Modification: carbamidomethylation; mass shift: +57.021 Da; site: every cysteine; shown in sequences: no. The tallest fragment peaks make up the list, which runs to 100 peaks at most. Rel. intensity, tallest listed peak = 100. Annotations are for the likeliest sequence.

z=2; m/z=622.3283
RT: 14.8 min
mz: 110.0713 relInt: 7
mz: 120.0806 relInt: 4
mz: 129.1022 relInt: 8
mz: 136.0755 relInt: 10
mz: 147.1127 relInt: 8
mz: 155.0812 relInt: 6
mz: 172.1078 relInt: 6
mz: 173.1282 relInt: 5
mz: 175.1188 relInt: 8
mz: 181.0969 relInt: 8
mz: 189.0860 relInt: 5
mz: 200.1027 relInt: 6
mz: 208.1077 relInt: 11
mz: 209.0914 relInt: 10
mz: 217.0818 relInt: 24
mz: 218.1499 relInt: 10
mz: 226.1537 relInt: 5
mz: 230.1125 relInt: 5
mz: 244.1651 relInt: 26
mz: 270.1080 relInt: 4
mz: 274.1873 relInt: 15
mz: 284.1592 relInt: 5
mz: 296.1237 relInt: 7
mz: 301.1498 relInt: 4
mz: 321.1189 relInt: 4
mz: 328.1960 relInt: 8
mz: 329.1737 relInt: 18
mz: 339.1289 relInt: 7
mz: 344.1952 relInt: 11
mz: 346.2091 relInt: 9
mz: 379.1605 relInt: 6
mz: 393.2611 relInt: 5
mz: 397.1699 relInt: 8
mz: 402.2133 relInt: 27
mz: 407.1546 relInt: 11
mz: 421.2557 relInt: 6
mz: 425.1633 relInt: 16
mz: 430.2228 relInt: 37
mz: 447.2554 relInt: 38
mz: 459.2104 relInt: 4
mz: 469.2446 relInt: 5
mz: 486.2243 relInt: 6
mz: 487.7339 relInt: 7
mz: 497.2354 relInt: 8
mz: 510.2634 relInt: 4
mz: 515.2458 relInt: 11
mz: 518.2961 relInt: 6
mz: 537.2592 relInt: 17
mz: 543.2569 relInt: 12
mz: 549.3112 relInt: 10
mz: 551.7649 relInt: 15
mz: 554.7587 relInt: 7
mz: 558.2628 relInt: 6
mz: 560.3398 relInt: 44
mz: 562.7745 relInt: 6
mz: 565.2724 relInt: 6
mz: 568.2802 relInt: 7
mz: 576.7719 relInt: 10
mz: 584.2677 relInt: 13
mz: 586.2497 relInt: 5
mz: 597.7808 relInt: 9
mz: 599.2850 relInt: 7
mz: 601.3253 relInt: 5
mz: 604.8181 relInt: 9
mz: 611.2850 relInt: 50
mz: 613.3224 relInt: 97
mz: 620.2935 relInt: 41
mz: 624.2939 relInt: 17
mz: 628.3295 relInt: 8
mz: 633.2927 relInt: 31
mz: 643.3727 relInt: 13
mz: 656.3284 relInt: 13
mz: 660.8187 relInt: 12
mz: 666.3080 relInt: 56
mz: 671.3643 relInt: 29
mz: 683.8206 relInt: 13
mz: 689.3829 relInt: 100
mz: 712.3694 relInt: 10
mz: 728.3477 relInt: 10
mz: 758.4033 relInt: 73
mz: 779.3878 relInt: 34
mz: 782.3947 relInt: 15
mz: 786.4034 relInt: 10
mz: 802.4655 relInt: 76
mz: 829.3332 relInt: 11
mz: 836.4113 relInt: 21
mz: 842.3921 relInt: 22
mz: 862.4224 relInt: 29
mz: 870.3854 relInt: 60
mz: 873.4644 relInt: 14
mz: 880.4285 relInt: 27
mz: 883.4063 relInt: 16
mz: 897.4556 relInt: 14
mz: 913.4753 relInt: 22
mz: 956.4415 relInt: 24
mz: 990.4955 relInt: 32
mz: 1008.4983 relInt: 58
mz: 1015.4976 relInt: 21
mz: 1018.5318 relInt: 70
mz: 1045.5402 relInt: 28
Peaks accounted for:
| m/z | ion |
|---|---|
| 147.1127 | y(1) |
| 218.1499 | y(2) |
| 346.2091 | y(3) |
| 447.2554 | y(4) |
| 560.3398 | y(5) |
| 689.3829 | y(6) |
| 802.4655 | y(7) |
| 1018.5318 | y(9) |
| 129.1022 | y(1)-H2O |
| 328.1960 | y(3)-H2O |
| 208.1077 | b(2)-H2O |
| 209.0914 | b(2)-NH3 |
| 296.1237 | b(3)-NH3 |
| 425.1633 | b(4)-NH3 |
| 666.3080 | b(6)-H2O |
| 779.3878 | b(7)-H2O |
| 1008.4983 | b(9)-H2O |
| 613.3224 | precursor-H2O(2+) |
| 172.1078 | internal-QA-CO |
| 189.0860 | internal-SE-CO |
| 200.1027 | internal-QA |
| 217.0818 | internal-SE |
| 230.1125 | internal-TQ |
| 301.1498 | internal-TQA |
| 459.2104 | internal-SEIE |
Assignment: QPSEIELTQAK
Confidence in the match: 0.99
Theoretical neutral mass: 1242.6456 Da
Backbone bonds with an ion: 8 of 10
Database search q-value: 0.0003
Observed mass: 1242.642 Da

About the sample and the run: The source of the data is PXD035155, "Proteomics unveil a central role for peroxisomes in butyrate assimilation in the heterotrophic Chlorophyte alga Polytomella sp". Source species: Polytomella sp. SAG 198.80. The digesting enzyme was trypsin. The experiment used Q Exactive HF as its mass spectrometer.